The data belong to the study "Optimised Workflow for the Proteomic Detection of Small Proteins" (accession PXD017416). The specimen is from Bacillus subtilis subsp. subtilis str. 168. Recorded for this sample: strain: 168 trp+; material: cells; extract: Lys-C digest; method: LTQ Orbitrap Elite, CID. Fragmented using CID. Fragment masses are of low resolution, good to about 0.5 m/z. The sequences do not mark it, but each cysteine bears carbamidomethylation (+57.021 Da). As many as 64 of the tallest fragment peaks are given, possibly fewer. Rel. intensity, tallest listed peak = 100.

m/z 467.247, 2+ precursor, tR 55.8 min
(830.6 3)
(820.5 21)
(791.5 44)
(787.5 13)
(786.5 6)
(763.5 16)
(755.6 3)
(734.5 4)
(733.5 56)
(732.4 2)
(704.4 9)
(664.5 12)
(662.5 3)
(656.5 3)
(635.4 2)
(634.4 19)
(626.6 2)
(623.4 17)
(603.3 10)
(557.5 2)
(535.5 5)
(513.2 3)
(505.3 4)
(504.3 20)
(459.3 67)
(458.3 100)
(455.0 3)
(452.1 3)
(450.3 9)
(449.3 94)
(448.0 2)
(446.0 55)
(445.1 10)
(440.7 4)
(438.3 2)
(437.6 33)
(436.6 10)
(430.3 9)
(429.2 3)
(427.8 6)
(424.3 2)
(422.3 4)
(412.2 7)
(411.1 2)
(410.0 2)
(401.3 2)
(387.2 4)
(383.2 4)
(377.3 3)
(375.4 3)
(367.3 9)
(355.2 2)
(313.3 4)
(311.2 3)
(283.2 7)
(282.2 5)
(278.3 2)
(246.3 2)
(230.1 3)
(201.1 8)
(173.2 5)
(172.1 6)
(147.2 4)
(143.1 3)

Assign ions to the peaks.
147.2 y1
246.3 y2
375.4 y3
504.3 y4
603.3 y5
704.4 y6
791.5 y7
143.1 b1
230.1 b2
430.3 b4
787.5 b7
313.3 b3-H2O
412.2 b4-H2O
458.3 p-H2O(2+)
505.3 y4+i

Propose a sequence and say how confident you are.
1. [+43.0058]-VSTVEEVK: 0.85

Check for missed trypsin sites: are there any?
It has none.

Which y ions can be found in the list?
y1, y2, y3, y4, y5, y6 and y7.

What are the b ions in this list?
b1, b2, b4 and b7.

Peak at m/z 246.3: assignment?
The peak at m/z 246.3 comes from y2, that is, the last 2 residues (VK), charge 1+.